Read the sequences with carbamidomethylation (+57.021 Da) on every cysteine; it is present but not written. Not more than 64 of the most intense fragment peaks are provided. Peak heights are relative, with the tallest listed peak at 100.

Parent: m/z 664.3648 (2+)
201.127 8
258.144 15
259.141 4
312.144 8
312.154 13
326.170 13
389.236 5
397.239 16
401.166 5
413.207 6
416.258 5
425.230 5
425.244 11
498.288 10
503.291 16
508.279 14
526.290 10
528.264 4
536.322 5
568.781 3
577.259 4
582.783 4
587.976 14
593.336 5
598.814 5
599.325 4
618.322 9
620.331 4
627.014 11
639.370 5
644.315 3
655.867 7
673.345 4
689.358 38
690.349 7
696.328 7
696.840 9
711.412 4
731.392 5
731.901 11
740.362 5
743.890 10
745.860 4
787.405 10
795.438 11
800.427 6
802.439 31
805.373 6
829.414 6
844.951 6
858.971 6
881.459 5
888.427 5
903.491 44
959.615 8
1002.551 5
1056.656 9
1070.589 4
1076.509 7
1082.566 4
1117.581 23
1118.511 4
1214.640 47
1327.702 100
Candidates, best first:
1. LPDVTIADSLQR (99%)
Calculated monoisotopic mass: 1326.7143 Da
Intensity explained: 43%
Bond coverage: 9 of 11
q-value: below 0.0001
Observed mass: 1326.715 Da
Order taken from the database: L10-R12
Marked peaks: 1214.640 (y11), 903.491 (y8), 689.358 (y6), 802.439 (y7), 1117.581 (y10), 503.291 (y4), 508.279 (b5-H2O), 326.170 (b3), 312.154 (PDV internal), 425.244 (b4), 526.290 (b5), 498.288 (a5), 618.322 (y5), 1002.551 (y9), 416.258 (y3), 639.370 (b6), 598.814 (y11-H2O++)

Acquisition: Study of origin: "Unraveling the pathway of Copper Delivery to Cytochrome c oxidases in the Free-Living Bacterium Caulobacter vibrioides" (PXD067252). Sample organism: Caulobacter vibrioides NA1000. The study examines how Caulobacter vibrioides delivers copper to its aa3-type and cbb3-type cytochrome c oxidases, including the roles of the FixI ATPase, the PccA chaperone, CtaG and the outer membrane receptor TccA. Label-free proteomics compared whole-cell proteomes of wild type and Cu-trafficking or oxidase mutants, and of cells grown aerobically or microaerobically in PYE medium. The sample: strain: NA1000; material: whole cells. The digesting enzyme was trypsin. Analysis was carried out on timsTOF Pro.